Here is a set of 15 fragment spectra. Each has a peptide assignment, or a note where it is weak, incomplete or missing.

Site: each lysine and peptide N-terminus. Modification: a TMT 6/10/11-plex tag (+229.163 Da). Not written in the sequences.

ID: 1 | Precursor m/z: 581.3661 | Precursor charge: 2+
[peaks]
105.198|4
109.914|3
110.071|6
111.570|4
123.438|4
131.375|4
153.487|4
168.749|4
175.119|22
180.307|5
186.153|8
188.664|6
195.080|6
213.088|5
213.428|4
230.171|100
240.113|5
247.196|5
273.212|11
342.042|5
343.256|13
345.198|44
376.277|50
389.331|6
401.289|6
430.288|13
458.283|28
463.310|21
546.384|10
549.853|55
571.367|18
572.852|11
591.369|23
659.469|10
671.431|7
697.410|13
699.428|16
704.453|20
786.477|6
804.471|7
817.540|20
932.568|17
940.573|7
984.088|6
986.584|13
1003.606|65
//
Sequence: DLLAGSK 65%
Matched peaks:
  230.171 whole tag
  345.198 b1
  376.277 y1
  430.288 a2
  458.283 b2
  463.310 y2
  571.367 b3
  572.852 precursor-NH3(2+)
  591.369 y4
  671.431 a5
  699.428 b5
  704.453 y5
  817.540 y6

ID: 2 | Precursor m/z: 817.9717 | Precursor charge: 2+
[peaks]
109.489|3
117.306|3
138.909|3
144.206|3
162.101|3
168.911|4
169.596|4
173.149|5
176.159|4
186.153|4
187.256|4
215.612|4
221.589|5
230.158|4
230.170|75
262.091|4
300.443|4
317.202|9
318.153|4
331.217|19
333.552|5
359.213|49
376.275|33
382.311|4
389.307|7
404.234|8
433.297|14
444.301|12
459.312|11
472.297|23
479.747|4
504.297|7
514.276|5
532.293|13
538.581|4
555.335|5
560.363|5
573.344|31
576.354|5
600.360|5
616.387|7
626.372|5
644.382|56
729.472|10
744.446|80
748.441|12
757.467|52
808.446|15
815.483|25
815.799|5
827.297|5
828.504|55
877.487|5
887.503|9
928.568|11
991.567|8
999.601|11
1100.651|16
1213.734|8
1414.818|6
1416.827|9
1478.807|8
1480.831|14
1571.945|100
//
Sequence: SSQLLETAAEK 80%
Matched peaks:
  230.170 whole tag
  317.202 b1
  376.275 y1
  404.234 b2
  504.297 a3
  532.293 b3
  576.354 y3
  748.441 y5
  877.487 y6
  887.503 b6

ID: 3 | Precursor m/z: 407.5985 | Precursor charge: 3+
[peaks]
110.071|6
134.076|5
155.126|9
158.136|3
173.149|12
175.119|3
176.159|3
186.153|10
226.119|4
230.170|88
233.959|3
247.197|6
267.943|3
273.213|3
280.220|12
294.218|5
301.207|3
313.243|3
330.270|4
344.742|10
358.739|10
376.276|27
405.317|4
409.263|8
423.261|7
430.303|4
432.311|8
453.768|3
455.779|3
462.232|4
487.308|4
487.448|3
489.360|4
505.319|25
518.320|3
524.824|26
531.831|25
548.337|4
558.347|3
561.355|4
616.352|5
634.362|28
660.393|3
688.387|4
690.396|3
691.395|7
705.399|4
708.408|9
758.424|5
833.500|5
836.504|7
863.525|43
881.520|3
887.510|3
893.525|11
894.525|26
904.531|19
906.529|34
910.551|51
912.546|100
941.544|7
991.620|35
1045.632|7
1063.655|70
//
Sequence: no reliable match

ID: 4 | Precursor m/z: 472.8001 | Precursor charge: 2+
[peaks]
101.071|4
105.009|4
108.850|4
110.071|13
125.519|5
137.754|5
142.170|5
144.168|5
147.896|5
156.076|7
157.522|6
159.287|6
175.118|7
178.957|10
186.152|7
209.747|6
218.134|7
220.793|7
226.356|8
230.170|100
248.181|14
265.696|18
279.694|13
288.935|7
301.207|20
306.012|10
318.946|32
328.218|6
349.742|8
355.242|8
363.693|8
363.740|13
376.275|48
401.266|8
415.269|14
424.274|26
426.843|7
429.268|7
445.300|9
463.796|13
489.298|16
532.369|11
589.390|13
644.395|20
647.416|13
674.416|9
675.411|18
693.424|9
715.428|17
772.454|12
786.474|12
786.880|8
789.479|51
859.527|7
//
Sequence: unidentified

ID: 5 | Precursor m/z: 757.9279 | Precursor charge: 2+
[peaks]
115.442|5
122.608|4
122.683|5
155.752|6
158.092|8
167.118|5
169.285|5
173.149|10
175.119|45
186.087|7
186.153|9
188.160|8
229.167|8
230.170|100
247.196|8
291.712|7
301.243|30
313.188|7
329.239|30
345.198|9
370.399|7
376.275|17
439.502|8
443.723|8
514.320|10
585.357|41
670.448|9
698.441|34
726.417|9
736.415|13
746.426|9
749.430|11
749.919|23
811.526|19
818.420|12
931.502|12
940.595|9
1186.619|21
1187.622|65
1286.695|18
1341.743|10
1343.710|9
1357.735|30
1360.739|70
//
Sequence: VGQALLQGNTER 85%
Formula: C61[13C]4H112N19[15N]O21 | Theoretical neutral mass: 1513.8415 Da | Cleavages seen: 6 of 11 | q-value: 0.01
Matched peaks:
  158.092 y1-NH3
  175.119 y1
  230.170 whole tag
  301.243 a1
  313.188 internal QAL
  329.239 b1
  514.320 b3
  585.357 b4
  670.448 a5
  698.441 b5
  811.526 b6
  1186.619 y11

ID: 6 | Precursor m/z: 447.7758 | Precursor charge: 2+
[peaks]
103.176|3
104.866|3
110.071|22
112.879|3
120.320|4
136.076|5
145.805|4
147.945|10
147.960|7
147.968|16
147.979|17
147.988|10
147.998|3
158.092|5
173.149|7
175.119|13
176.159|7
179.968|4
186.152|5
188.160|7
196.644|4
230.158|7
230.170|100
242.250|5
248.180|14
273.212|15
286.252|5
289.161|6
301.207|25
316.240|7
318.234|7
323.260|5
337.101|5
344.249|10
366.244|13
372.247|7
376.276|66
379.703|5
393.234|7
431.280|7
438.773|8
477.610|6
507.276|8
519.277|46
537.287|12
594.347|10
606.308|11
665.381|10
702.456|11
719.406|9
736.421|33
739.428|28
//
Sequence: unidentified

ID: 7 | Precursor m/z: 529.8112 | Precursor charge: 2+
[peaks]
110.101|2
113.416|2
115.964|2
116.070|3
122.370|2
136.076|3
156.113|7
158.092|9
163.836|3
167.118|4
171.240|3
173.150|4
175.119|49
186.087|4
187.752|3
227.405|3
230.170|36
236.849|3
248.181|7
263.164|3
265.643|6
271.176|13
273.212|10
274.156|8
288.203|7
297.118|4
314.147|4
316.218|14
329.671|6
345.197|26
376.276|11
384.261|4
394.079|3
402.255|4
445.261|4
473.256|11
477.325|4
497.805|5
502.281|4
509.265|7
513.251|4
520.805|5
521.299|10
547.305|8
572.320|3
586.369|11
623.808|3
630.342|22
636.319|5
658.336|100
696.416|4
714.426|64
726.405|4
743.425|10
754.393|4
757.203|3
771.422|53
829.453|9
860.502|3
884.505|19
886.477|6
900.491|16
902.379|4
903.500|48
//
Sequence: DQGQILR 65%
Matched peaks:
  158.092 y1-NH3
  175.119 y1
  186.087 internal QG
  230.170 whole tag
  271.176 y2-NH3
  288.203 y2
  314.147 internal QGQ
  345.197 b1
  384.261 y3-NH3
  445.261 a2
  473.256 b2
  502.281 a3
  513.251 b3-NH3
  520.805 precursor-H2O(2+)
  521.299 precursor-NH3(2+)
  586.369 y5
  630.342 a4
  658.336 b4
  714.426 y6
  743.425 a5
  754.393 b5-NH3
  771.422 b5
  884.505 b6

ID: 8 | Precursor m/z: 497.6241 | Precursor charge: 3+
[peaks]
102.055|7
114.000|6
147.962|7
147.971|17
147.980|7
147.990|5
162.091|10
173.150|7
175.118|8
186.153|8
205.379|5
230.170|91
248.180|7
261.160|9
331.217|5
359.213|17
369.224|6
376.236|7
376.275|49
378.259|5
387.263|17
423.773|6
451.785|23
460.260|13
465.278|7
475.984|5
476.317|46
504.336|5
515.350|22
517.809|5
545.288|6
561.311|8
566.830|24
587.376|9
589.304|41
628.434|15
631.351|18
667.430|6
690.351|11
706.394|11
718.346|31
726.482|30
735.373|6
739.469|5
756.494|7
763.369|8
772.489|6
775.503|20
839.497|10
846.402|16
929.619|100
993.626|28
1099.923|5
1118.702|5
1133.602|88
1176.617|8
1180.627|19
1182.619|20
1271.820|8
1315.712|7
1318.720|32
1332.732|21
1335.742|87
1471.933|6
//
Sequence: ETEEQLRK 95%
Formula: C58[13C]8H113N15[15N]2O21 | Theoretical neutral mass: 1489.8506 Da | Cleavages seen: 6 of 7 | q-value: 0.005
Matched peaks:
  102.055 immonium E
  230.170 whole tag
  331.217 a1
  359.213 b1
  376.275 y1
  387.263 y4(2+)
  451.785 y5(2+)
  460.260 b2
  515.350 y2-NH3
  561.311 a3
  566.830 y7(2+)
  589.304 b3
  628.434 y3-NH3
  690.351 a4
  718.346 b4
  756.494 y4-NH3
  846.402 b5

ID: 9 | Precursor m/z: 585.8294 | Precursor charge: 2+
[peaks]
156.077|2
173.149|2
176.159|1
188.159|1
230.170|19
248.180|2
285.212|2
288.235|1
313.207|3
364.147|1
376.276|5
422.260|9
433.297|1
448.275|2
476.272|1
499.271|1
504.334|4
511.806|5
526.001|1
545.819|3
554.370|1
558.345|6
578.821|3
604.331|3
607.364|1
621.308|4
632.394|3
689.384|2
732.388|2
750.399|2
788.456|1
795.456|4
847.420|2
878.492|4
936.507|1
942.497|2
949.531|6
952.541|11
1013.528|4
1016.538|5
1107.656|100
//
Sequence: no peptide assigned

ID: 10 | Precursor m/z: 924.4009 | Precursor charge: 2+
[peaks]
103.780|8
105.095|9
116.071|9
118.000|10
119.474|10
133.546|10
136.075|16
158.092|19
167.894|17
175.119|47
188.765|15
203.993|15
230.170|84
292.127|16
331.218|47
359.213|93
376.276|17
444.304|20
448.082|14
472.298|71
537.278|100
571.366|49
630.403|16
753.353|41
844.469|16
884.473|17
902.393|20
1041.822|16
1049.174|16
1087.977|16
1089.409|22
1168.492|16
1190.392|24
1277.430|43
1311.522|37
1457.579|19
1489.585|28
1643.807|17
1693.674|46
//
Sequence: no reliable match

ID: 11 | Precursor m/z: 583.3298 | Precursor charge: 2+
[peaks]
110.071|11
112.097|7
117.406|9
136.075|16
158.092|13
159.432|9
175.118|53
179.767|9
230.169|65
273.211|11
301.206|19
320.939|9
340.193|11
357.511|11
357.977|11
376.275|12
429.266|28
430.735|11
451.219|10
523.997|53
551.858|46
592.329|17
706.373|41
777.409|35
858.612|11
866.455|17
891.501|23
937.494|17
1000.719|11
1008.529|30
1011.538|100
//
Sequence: AQYNALTR 90%
Formula: C48[13C]4H85N14[15N]O15 | Theoretical neutral mass: 1164.6454 Da | Cleavages seen: 6 of 7 | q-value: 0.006
Matched peaks:
  136.075 immonium Y
  158.092 y1-NH3
  175.118 y1
  230.169 whole tag
  273.211 a1
  301.206 b1
  429.266 b2
  592.329 b3
  706.373 b4
  777.409 b5

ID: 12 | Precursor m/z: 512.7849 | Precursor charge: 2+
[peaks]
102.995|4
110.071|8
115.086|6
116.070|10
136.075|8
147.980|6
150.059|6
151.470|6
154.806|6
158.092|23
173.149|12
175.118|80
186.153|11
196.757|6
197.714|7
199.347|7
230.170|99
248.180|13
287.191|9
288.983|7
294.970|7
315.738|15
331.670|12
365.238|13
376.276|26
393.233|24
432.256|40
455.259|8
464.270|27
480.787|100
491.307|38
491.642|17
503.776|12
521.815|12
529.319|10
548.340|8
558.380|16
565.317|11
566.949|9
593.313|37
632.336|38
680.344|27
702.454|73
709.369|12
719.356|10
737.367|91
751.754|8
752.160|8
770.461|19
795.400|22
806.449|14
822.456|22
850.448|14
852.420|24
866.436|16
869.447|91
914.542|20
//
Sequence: YAESGLR 80%
Matched peaks:
  136.075 immonium Y
  158.092 y1-NH3
  175.118 y1
  230.170 whole tag
  365.238 a1
  393.233 b1
  432.256 y4
  464.270 b2
  503.776 precursor-H2O(2+)
  565.317 a3
  593.313 b3
  632.336 y6
  680.344 b4
  709.369 a5
  719.356 b5-H2O
  737.367 b5
  822.456 a6
  850.448 b6

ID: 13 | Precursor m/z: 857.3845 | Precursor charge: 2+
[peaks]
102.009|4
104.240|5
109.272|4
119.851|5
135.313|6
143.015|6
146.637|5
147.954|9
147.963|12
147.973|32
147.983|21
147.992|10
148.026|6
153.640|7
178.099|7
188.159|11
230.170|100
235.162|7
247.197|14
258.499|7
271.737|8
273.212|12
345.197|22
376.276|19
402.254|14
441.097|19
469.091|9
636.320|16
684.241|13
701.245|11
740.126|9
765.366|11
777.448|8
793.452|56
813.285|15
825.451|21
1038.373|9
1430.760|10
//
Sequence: unidentified

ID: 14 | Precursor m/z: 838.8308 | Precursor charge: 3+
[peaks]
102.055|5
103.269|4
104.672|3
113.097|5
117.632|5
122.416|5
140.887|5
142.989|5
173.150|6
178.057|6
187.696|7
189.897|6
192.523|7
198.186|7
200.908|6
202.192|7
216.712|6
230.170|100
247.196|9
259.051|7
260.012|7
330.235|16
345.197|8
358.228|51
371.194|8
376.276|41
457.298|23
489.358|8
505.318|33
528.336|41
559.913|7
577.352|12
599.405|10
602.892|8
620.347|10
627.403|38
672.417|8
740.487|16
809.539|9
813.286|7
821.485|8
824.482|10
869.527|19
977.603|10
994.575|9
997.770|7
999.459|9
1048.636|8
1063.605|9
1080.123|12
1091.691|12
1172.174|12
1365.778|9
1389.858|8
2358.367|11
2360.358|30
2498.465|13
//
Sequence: QVAVLEQENALLKDEK 99%
Formula: C103[13C]12H195N24[15N]3O34 | Theoretical neutral mass: 2513.4673 Da | Cleavages seen: 10 of 15 | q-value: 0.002
Matched peaks:
  102.055 immonium E
  230.170 whole tag
  330.235 a1
  358.228 b1
  371.194 internal LEQ
  376.276 y1
  457.298 b2
  505.318 y2
  528.336 b3
  599.405 a4
  620.347 y3
  627.403 b4
  740.487 b5
  869.527 b6
  977.603 y4

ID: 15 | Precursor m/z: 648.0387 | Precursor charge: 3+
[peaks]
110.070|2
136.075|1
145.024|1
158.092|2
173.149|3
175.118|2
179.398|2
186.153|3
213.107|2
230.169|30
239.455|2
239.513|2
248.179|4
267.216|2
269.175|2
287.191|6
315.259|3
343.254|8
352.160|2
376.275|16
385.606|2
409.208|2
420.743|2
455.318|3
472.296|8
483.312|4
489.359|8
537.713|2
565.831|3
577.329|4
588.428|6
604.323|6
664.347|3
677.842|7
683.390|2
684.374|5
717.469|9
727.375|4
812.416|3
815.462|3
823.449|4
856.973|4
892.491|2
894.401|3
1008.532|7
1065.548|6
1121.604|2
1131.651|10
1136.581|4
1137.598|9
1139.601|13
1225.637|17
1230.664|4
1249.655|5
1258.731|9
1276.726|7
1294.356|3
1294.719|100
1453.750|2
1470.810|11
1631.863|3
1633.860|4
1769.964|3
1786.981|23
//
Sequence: IEPDRAQADEVLK 98%
Formula: C79[13C]8H146N20[15N]2O27 | Theoretical neutral mass: 1941.0937 Da | Cleavages seen: 8 of 12 | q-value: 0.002
Matched peaks:
  230.169 whole tag
  315.259 a1
  343.254 b1
  376.275 y1
  420.743 b5(2+)
  472.296 b2
  489.359 y2
  588.428 y3
  677.842 b10(2+)
  684.374 b4
  717.469 y4
  727.375 b11(2+)
  815.462 y5-NH3
  823.449 b5-NH3
  1225.637 b9
  1258.731 y9
  1453.750 b11
  1470.810 y11

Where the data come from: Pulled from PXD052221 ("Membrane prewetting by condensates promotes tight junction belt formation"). The sample originates from Canis lupus familiaris. The proteins were cleaved with trypsin. For these measurements the instrument was Orbitrap Fusion Lumos.